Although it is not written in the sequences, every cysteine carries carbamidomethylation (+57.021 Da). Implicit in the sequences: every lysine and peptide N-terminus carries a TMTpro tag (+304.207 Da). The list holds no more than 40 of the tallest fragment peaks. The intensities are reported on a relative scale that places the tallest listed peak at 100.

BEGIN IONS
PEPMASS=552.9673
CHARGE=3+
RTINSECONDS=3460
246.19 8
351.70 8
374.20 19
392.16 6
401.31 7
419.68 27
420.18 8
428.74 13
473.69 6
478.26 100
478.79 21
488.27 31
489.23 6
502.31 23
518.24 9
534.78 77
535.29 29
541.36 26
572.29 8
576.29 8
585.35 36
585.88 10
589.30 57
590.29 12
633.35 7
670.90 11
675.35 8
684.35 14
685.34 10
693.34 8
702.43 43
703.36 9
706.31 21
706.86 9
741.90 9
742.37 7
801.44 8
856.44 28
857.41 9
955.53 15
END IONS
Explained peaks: y2 at 246.19, y7^2+ at 351.70, y4 at 374.20, y8-H2O^2+ at 392.16, y8^2+ at 401.31, y9-H2O^2+ at 473.69, b6^2+ at 478.26, y5 at 488.27, y5 isotope at 489.23, b7^2+ at 534.78, b2 at 535.29, y6-NH3 at 572.29, b8-H2O^2+ at 576.29, b8^2+ at 585.35, y6 at 589.30, y6 isotope at 590.29, b9-H2O^2+ at 633.35, b10^2+ at 670.90, b4-H2O at 675.35, y7-H2O at 684.35, b4 at 693.34, y7 at 702.43, y7 isotope at 703.36, b11^2+ at 706.31, b12^2+ at 741.90, y8 at 801.44, b5 at 856.44, b5 isotope at 857.41, b6 at 955.53
Suggested sequence: ETASYVLTNGAAR - secure, 99%
Precursor mass error: -0.2 ppm
Intensity explained: 79%
Backbone bonds with an ion: 10 of 12
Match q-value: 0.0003
Residues the ladder does not order: E1-T2, A3-S4

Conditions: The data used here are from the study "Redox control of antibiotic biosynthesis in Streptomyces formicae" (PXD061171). Species: Streptomyces formicae. Recorded for this sample: material: whole-cell biomass; medium: SFM agar; time: 5 days growth. The protease here was trypsin. Fragment spectra were generated by CID and measured on Orbitrap Eclipse. Low-resolution MS/MS; allow 0.5 m/z on fragment masses.